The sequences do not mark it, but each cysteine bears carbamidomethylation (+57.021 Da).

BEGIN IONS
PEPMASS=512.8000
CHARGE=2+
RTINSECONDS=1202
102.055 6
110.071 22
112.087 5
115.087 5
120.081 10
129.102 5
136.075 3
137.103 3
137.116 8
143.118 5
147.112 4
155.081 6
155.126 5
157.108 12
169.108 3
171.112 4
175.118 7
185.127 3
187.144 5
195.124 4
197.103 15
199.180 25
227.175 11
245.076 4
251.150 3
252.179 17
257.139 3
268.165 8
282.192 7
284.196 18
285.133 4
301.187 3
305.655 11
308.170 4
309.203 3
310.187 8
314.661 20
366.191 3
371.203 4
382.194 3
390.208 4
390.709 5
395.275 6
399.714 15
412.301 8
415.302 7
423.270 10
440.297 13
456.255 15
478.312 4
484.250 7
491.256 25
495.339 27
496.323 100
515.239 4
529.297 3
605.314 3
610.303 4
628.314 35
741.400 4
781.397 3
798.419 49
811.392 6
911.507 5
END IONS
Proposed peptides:
1) LLGLHTQSR (prob. 90%)
Modifications: none
Elemental formula: C44H77N15O13
Share of listed intensity explained: 47%
Backbone bonds with an ion: 7 of 8
From protein: SWI/SNF-related matrix-associated actin-dependent regulator of chromatin subfamily D member 3 (SMARCD3, Q6STE5)
Residues: 272-280
Species: Homo sapiens
Identified fragments: y1 = 175.118, y3 = 390.208, y4 = 491.256, y5 = 628.314, y5++ = 314.661, y6 = 741.400, y6++ = 371.203, y7 = 798.419, y7++ = 399.714, y8 = 911.507, y8++ = 456.255, b2 = 227.175, b3 = 284.196, y1-H2O = 157.108, y5-H2O = 610.303, y5-H2O++ = 305.655, y7-NH3 = 781.397, y7-H2O++ = 390.709, a2 = 199.180, int(LG-CO) = 143.118, int(LG) = 171.112, int(LH) = 251.150, int(GLH) = 308.170, immonium H = 110.071, immonium R-NH3 = 112.087

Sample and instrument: organism=Homo sapiens. Experimental condition: strain: HEK293; material: cells; extract: total proteome; method: SILAC labelling; fraction: 07. Proteolysis: trypsin. Precursors were fragmented using HCD.